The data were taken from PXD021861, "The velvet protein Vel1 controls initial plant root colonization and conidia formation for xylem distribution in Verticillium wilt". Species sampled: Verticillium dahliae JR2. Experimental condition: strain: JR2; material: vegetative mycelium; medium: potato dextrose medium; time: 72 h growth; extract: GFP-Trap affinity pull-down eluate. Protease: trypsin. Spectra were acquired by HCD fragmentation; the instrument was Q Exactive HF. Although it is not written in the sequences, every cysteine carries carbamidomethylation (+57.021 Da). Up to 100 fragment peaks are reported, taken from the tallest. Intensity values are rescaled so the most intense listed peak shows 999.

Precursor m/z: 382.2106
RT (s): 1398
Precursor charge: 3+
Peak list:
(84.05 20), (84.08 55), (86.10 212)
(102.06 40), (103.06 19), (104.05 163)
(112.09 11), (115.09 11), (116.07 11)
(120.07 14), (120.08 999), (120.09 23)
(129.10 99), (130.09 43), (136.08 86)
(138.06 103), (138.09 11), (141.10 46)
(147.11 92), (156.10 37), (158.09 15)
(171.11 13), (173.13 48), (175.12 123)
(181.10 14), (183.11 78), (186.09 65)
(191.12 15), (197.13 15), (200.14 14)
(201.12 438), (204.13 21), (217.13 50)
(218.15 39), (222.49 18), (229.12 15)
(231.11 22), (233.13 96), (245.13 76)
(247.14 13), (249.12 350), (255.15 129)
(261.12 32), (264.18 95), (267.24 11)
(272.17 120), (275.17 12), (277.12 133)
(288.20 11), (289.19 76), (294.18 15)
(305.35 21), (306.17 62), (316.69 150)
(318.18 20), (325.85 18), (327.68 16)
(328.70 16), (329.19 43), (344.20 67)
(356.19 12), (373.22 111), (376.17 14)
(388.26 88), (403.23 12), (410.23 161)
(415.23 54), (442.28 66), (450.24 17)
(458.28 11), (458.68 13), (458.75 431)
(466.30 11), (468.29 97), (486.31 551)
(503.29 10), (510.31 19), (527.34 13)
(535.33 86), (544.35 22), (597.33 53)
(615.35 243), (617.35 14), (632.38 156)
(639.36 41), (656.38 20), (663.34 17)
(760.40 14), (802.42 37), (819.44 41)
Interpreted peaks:
175.12 → y1 +R
272.17 → y2 +P
527.34 → y4 +VR
264.18 → y4^2
656.38 → y5 +E
328.70 → y5^2
410.23 → y6^2 +Y
458.75 → y7^2 +P
306.17 → y7^3
229.12 → b2 +DL
158.09 → y1-NH3
255.15 → y2-NH3
510.31 → y4-NH3
639.36 → y5-NH3
802.42 → y6-NH3
450.24 → y7-NH3^2
201.12 → a2
84.05 → imm. E-H2O
86.10 → imm. L/I
102.06 → imm. E
112.09 → imm. R-NH3
136.08 → imm. Y
Call: DLPYEVRPR (confidence 99%)
Modifications: none
Monoisotopic mass: 1143.6037 Da
Bond coverage: 6 of 8
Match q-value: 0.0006
Observed mass: 1143.610 Da
Stretches of unproven order: D1-L2, V6-R7